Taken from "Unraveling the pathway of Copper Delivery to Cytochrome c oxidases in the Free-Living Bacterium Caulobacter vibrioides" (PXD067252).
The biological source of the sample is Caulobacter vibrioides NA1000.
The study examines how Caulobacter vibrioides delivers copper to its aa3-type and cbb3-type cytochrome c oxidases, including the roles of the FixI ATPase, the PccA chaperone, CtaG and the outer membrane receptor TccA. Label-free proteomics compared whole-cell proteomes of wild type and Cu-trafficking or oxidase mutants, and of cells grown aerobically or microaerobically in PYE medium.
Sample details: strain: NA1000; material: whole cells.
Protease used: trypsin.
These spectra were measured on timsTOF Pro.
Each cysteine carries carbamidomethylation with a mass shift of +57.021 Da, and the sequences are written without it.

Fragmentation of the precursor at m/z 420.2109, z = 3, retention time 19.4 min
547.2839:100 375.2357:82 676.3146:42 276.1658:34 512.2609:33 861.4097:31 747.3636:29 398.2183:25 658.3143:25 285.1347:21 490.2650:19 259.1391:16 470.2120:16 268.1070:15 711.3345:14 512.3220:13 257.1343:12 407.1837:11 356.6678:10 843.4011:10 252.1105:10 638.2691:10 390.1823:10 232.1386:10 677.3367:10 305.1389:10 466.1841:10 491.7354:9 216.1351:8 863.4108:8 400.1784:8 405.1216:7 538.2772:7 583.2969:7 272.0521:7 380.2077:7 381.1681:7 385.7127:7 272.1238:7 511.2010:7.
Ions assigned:
  276.1658 y2
  375.2357 y3
  490.2650 y4
  547.2839 y5
  747.3636 y7
  861.4097 y8
  398.2183 b3
  512.2609 b4
  583.2969 b5
  259.1391 y2-NH3
  658.3143 y6-H2O
  843.4011 y8-H2O
  380.2077 b3-H2O
  252.1105 int(HN)
  272.1238 int(GDV)
  285.1347 int(FH)
  470.2120 int(FHNA)
Top candidate: LFHNAEGDVTR - firm, 99%
Modifications: none
Molecular formula: C54H83N17O18
Calculated mass: 1257.6102 Da
Precursor mass error: +0.5 ppm
Intensity explained: 65%
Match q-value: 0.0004
Source protein: Prolyl 4-hydroxylase, alpha subunit (CCNA_02912, A0A0H3CBT9)
Protein's organism: Caulobacter vibrioides